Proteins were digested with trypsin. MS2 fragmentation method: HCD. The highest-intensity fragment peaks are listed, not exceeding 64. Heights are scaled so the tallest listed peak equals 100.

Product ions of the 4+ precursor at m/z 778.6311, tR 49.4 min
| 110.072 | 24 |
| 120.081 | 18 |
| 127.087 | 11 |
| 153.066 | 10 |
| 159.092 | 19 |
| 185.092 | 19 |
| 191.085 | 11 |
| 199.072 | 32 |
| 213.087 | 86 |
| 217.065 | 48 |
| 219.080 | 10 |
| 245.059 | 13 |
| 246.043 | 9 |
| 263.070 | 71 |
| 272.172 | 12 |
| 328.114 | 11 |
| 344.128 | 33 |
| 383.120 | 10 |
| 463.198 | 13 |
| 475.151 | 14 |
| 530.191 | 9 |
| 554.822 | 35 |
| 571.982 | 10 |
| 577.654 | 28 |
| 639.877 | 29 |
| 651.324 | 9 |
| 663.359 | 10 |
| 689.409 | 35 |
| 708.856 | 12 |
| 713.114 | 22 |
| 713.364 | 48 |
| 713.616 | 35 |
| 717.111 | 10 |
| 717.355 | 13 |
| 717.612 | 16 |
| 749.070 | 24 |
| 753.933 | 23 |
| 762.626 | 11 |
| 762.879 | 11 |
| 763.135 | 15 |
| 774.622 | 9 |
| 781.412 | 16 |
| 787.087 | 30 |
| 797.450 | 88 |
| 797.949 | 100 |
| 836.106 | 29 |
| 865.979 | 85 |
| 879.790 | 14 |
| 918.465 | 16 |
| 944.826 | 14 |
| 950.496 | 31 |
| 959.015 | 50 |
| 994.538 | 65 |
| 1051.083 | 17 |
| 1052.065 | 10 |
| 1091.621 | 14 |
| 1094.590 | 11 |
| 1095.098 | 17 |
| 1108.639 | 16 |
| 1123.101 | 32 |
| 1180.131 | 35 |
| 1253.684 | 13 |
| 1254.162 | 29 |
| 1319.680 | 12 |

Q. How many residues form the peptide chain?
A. Peptide length = 27 residues.

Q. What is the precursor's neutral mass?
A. A neutral mass of 3110.495 Da follows from (m/z − 1.00728) × 4.

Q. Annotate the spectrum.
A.
ion	m/z
y2 +PR	272.172
y9	1108.639
y9^2+	554.822
y11^2+ +GL	639.877
y12^2+ +V	689.409
y13^2+ +E	753.933
y14^2+ +S	797.450
y15^2+ +H	865.979
y15^3+	577.654
y16^2+ +W	959.015
y17^2+ +A	994.538
y17^3+	663.359
y18^2+ +I	1051.083
y19^2+ +S	1094.590
y20^2+ +G	1123.101
y20^3+	749.070
y21^2+ +N	1180.131
y21^3+	787.087
y22^3+ +F	836.106
y23^3+ +M	879.790
y25^4+ +PD	713.114
b2 +M[+15.9949]D	263.070
b4 +PD	475.151
y9-NH3	1091.621
b2-CH4SO	199.072
b2-H2O	245.059
p-CH4SO^4+	762.626
internal-DP-CO	185.092
internal-DP	213.087
internal-DPD	328.114
internal-PDM	344.128
Imm-H	110.072
Imm-F	120.081
Imm-W	159.092
y25^4+ M+1	713.364
y25^4+ M+2	713.616
p-CH4SO^4+ M+1	762.879
p-CH4SO^4+ M+2	763.135
y14^2+ M+1	797.949
y19^2+ M+1	1095.098

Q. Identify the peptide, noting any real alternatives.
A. M[+15.9949]DPDMFNGSIAWHSEVGLPVYAHIRPR (confidence 98%)